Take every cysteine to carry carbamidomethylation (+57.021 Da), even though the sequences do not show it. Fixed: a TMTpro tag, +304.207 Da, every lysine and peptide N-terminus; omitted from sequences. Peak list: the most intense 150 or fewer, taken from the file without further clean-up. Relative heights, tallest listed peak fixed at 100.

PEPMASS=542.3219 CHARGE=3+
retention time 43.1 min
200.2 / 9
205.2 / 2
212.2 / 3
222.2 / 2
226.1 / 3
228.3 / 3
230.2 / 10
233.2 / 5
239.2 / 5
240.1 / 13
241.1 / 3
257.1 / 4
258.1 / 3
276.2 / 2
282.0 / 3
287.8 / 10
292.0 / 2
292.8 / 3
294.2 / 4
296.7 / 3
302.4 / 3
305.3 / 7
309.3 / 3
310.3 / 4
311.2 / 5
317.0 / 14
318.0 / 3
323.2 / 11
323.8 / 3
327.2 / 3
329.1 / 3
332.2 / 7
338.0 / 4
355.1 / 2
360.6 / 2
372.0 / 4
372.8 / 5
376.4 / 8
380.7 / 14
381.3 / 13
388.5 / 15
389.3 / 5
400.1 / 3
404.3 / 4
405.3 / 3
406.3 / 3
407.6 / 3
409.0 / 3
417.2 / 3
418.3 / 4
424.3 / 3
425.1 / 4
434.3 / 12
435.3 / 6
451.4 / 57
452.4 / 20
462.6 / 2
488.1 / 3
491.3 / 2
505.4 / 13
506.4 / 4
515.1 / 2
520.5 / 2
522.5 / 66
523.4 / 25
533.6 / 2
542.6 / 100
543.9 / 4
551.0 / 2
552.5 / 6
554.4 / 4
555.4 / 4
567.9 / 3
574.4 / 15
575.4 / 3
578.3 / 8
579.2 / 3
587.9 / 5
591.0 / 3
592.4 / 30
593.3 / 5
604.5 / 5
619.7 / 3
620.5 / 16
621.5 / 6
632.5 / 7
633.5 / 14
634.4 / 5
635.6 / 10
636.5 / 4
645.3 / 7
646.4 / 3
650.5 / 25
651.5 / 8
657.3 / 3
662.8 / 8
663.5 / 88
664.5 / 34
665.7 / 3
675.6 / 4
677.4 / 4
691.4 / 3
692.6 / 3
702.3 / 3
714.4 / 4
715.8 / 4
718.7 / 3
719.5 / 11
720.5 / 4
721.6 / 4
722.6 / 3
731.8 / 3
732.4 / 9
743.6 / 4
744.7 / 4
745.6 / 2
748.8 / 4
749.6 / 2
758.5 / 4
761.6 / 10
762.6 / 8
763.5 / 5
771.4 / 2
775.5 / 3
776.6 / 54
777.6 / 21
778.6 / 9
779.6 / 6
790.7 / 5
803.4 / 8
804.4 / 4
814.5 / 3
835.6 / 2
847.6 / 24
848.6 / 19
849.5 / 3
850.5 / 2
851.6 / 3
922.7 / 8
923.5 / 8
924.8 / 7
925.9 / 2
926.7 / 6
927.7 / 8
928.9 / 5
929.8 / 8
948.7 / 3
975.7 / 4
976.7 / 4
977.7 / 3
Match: AESALAQQAK
ID confidence: 99%
Other contenders: nothing close
Formula: C58[13C]14H123N15[15N]4O22; Calculated mass: 1623.9441 Da; Error: -0.2 ppm; Share of listed intensity explained: 43%; Backbone bonds with an ion: 9 of 9; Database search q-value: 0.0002; Protein: Kinesin-like protein KIF2C (KIF2C, Q99661); Protein positions: 683-692; Species: Homo sapiens; Observed mass: 1623.944 Da; Order not fixed by the main ion series: none
Matched peaks: b1 = 376.4, y1 = 451.4, y1 iso1 = 452.4, b2 = 505.4, b2 iso1 = 506.4, y2 = 522.5, y2 iso1 = 523.4, b3-H2O = 574.4, b3-H2O iso1 = 575.4, b3 = 592.4, b3 iso1 = 593.3, y3-NH3 = 633.5, y3-NH3 iso1 = 634.4, y3 = 650.5, y3 iso1 = 651.5, b4 = 663.5, b4 iso1 = 664.5, y4-NH3 = 761.6, b5 = 776.6, b5 iso1 = 777.6, y4 = 778.6, y4 iso1 = 779.6, b6 = 847.6, b7 = 975.7

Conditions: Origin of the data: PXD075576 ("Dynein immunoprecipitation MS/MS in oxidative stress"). Species sampled: Homo sapiens. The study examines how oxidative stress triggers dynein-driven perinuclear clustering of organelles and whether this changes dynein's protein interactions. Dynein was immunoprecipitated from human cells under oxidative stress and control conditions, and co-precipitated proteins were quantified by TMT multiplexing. Enzymatic digestion was performed using trypsin. Peptides were fragmented with HCD and the spectra were recorded on Orbitrap Eclipse. Fragment tolerance: 0.5 m/z.